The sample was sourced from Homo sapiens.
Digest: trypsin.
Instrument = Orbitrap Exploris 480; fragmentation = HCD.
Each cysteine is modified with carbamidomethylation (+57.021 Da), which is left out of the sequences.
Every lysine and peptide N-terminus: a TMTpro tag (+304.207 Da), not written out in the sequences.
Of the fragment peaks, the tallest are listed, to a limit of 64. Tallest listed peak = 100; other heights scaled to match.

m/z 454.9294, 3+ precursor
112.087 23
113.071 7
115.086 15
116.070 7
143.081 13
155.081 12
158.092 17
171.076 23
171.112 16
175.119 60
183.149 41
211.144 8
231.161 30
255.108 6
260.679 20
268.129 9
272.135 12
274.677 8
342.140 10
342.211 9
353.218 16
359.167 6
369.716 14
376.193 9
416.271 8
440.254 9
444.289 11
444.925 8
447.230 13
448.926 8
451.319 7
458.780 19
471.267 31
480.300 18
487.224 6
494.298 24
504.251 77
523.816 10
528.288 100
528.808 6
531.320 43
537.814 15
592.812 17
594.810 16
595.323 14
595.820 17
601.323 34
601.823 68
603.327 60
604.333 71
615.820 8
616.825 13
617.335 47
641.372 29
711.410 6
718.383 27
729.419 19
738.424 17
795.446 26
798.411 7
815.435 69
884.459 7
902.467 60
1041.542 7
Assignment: RSPTLGASNR (firm)
PTMs: only the fixed ones; Calculated monoisotopic mass: 1361.7700 Da; Share of listed intensity explained: 43%; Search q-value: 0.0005; Residues the ladder does not order: none
Fragment assignments:
  112.087 imm R-NH3
  158.092 y1-NH3
  171.112 internal-LG
  175.119 y1
  231.161 b1^2+
  272.135 y2-NH3
  274.677 b2^2+
  359.167 y3-NH3
  376.193 y3
  447.230 y4
  448.926 prec-H2O^3+
  458.780 b6^2+
  487.224 y5-NH3
  494.298 b7^2+
  504.251 y5
  528.808 b8-H2O^2+
  531.320 b2-NH3
  537.814 b8^2+
  617.335 y6
  718.383 y7
  729.419 b4-NH3
  798.411 y8-NH3
  815.435 y8
  884.459 y9-H2O
  902.467 y9